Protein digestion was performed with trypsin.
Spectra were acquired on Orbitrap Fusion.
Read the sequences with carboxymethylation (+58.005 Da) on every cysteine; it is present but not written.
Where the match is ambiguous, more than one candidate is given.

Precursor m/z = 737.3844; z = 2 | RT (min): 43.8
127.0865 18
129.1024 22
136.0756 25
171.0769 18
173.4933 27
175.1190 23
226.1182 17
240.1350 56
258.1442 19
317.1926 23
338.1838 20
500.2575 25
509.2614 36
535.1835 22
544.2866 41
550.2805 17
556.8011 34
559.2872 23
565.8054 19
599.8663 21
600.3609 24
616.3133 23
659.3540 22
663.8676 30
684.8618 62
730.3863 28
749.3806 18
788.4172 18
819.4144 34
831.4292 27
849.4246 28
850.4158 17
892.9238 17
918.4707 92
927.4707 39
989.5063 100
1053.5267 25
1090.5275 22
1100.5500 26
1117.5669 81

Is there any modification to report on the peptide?
No, none to report.

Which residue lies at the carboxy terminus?
Arginine (R)

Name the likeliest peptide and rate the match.
GSLVQASTANLDAAR - 99%

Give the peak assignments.
y1 = 175.1190, b3-H2O = 240.1350, b3 = 258.1442, y3 = 317.1926, y11-H2O^2 = 550.2805, y11^2 = 559.2872, y6 = 659.3540, y7 = 730.3863, y8 = 831.4292, y9 = 918.4707, y10 = 989.5063, y11-NH3 = 1100.5500, y11 = 1117.5669

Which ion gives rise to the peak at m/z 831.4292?
m/z 831.4292 is assigned as y8, that is, the last 8 residues (TANLDAAR), charge 1+.

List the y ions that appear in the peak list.
y1, y3, y6, y7, y8, y9, y10 and y11.

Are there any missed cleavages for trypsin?
No, none.

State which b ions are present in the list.
b3.